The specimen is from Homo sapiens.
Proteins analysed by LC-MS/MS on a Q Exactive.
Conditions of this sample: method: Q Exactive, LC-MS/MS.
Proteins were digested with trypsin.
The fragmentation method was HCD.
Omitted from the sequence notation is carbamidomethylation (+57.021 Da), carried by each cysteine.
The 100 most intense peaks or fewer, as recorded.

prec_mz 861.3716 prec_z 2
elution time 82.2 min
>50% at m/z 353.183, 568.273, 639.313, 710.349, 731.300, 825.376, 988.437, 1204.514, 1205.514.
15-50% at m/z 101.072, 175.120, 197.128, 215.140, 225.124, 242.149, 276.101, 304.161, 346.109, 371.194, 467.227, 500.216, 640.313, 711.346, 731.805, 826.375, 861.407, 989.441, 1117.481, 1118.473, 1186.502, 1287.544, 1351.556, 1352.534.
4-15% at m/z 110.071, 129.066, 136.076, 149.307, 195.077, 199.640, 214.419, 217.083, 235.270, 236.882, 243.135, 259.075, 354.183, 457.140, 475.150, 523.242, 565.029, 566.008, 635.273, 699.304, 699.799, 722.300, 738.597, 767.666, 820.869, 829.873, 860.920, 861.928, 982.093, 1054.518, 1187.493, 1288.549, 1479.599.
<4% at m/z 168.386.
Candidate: EIQM(+15.99)SEYDAATYER
P(correct): 99%
PTMs: oxidation on M4; Formula: C72H108N18O29S; Explained intensity: 80%; From protein: von Willebrand factor A domain-containing protein 8 (VWA8, A3KMH1); Residues: 1629-1642; Protein's organism: Homo sapiens; Order not shown by the fragments: E1-I2
Ion assignments: 175.120 (y1 +R), 304.161 (y2 +E), 467.227 (y3 +Y), 568.273 (y4 +T), 639.313 (y5 +A), 710.349 (y6 +A), 825.376 (y7 +D), 988.437 (y8 +Y), 1117.481 (y9 +E), 1204.514 (y10 +S), 1351.556 (y11 +M(+15.99)), 1479.599 (y12 +Q), 243.135 (b2 +EI), 371.194 (b3 +Q), 1186.502 (y10-H2O), 731.300 (y12-H2O 2+), 225.124 (b2-H2O), 353.183 (b3-H2O), 500.216 (b4-H2O), 215.140 (a2), 217.083 (internal SE), 242.149 (internal IQ), 276.101 (internal QM(+15.99)), 101.072 (immonium Q), 136.076 (immonium Y), 354.183 (b3-H2O 13C), 640.313 (y5 13C), 711.346 (y6 13C), 731.805 (y12-H2O 2+ 13C), 826.375 (y7 13C), 989.441 (y8 13C), 1205.514 (y10 13C)